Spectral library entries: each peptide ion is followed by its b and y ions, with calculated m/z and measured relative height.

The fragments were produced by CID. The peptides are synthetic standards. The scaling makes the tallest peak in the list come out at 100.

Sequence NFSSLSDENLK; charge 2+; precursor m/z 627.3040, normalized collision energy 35
260.197 1 y2
262.119 21 b2
349.151 6 b3
374.240 3 y3
436.183 2 b4
496.748 2 y9++
503.282 5 y4
549.267 10 b5
570.283 7 y10++
618.309 100 y5
636.299 2 b6
705.341 43 y6
751.326 3 b7
818.425 17 y7
880.368 2 b8
905.457 26 y8
992.490 76 y9
994.411 4 b9
1107.495 6 b10

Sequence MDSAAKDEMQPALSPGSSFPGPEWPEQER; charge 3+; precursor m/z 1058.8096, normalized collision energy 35
432.220 4 y3
476.181 3 b5
535.749 6 y8++
561.263 3 y4
564.259 2 y9++
602.752 1 b11++
604.276 2 b6
612.786 63 y10++
638.271 4 b12++
658.315 53 y5
686.320 15 y11++
694.813 6 b13++
719.303 2 b7
729.836 4 y12++
738.329 11 b14++
773.352 1 y13++
786.855 1 b15++
801.863 1 y14++
815.366 2 b16++
844.395 29 y6
848.345 4 b8
850.389 100 y15++
858.882 2 b17++
893.905 83 y16++
902.398 4 b18++
950.447 11 y17++
973.437 3 y7
975.932 34 b19++
979.386 10 b9
1024.459 6 b20++
1034.492 96 y19++
1070.490 8 y8
1098.521 5 y20++
1107.445 53 b10
1127.512 9 y9
1164.042 2 y21++
1166.017 7 b23++
1204.497 2 b11
1224.564 96 y10
1228.563 3 y22++
1259.057 26 b24++
1275.534 7 b12
1286.076 3 y23++
1307.583 1 b25++
1350.124 2 y24++
1371.633 12 y11
1385.642 3 y25++
1388.618 36 b13
1458.665 8 y12
1464.677 2 y27++
1475.651 32 b14
1500.655 2 b28++
1545.697 2 y13
1602.718 2 y14
1629.725 2 b16
1699.771 16 y15
1716.757 1 b17
1786.803 10 y16
1803.789 3 b18
1950.857 12 b19

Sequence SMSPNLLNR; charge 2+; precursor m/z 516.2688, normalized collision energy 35
175.119 3 y1
219.080 25 b2
289.162 9 y2
306.112 25 b3
363.716 24 y6++
402.246 16 y3
403.165 3 b4
407.233 92 y7++
472.753 2 y8++
629.373 3 y5
630.292 8 b6
726.426 70 y6
743.376 5 b7
813.458 100 y7
857.419 2 b8

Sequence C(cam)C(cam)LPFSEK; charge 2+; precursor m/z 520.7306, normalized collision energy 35
276.155 4 y2
304.158 12 y5++
321.069 30 b2
363.187 11 y3
434.153 37 b3
440.715 1 y7++
510.256 4 y4
607.309 100 y5
678.274 4 b5
720.393 59 y6
765.306 2 b6
880.423 4 y7
894.348 5 b7

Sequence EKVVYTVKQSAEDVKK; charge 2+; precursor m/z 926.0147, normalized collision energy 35
275.208 1 y2
357.213 16 b3
374.276 22 y3
456.282 9 b4
489.303 11 y4
616.846 3 y11++
618.346 7 y5
619.345 10 b5
681.867 3 b12++
689.383 11 y6
698.378 5 y12++
720.393 10 b6
739.380 21 b13++
747.912 31 y13++
776.415 26 y7
788.914 29 b14++
797.446 58 y14++
819.461 28 b7
852.962 100 b15++
861.493 73 y15++
904.473 54 y8
947.556 13 b8
1032.568 69 y9
1075.615 17 b9
1131.637 30 y10
1162.647 5 b10
1232.684 54 y11
1233.684 33 b11
1362.726 24 b12
1395.748 58 y12
1477.753 42 b13
1494.816 25 y13
1576.822 25 b14
1593.885 3 y14
1704.917 2 b15

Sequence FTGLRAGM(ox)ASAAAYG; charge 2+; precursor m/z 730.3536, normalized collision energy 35
239.103 8 y2
310.140 4 y3
381.177 3 y4
452.214 2 y5
539.246 2 y6
540.269 6 b11++
575.787 45 b12++
606.296 3 y13++
610.283 5 y7
611.306 92 b13++
646.367 3 b6
656.819 1 y14++
692.838 100 b14++
703.389 3 b7
814.340 1 y9
850.424 6 b8
885.377 2 y10
921.461 8 b9
1008.493 7 b10
1041.478 3 y11
1079.530 14 b11
1150.567 20 b12
1211.584 1 y13
1221.604 31 b13

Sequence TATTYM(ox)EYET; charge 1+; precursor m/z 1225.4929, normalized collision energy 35
541.214 4 y4
685.286 5 b6
688.249 10 y5
814.329 16 b7
851.313 10 y6
952.360 9 y7
977.392 40 b8
1053.408 21 y8
1106.435 100 b9
1124.445 1 y9

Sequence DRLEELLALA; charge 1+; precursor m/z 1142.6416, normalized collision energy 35
514.262 5 b4
643.305 10 b5
756.389 3 b6
869.473 7 b7
940.510 15 b8
1027.615 100 y9
1053.594 21 b9

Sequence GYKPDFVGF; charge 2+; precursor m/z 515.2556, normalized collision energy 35
166.086 21 y1
221.092 4 b2
223.108 58 y2
223.624 5 b4++
322.176 9 y3
349.187 17 b3
404.205 4 b7++
432.716 9 b8++
469.245 4 y4
486.745 28 y8++
561.267 4 b5
681.324 79 y6
708.335 16 b6
807.404 100 b7
809.419 22 y7
864.425 37 b8

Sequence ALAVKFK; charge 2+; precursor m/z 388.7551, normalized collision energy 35
147.113 2 y1
185.128 26 b2
242.168 2 b5++
256.166 8 b3
294.181 4 y2
296.694 20 y5++
353.237 22 y6++
355.234 3 b4
422.276 8 y3
483.329 1 b5
521.345 20 y4
592.382 100 y5
630.397 3 b6
705.466 1 y6